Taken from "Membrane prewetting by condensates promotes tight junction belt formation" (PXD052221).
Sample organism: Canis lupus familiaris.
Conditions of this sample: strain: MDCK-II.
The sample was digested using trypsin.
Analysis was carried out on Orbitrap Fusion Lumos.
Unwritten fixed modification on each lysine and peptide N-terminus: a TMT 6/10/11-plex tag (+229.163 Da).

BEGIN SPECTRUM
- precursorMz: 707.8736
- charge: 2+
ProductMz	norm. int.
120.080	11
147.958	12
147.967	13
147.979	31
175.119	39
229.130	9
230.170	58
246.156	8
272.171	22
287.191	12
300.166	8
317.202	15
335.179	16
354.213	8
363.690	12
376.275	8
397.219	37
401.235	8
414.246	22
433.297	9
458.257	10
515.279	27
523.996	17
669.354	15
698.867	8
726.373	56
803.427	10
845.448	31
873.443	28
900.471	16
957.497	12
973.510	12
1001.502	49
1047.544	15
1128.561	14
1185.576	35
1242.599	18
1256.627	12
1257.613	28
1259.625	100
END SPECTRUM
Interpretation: GGGGGPGGFQPAAR
Conf.: 0.99
Modifications: only the fixed ones; Cleavages seen: 10 of 13; Protein: Purine rich element binding protein B (PURB, A0A8C0MNS4); Residues: 11-24; Taxon: Canis lupus; Residues whose order the peaks leave open: P6-G7, P11-A12
Peak annotations:
  230.17 intact tag
  726.37 b8
  1001.50 b10
  175.12 y1
  397.22 y4-17
  845.45 a9
  873.44 b9
  515.28 b5
  414.25 y4
  900.47 y9
  669.35 b7
  1128.56 y13
  287.19 b1
  957.50 y10
  973.51 a10
  120.08 Imm-F
  458.26 b4
  229.13 y2-17
  300.17 y3-17
  246.16 y2
  401.24 b3
  698.87 parent-18^2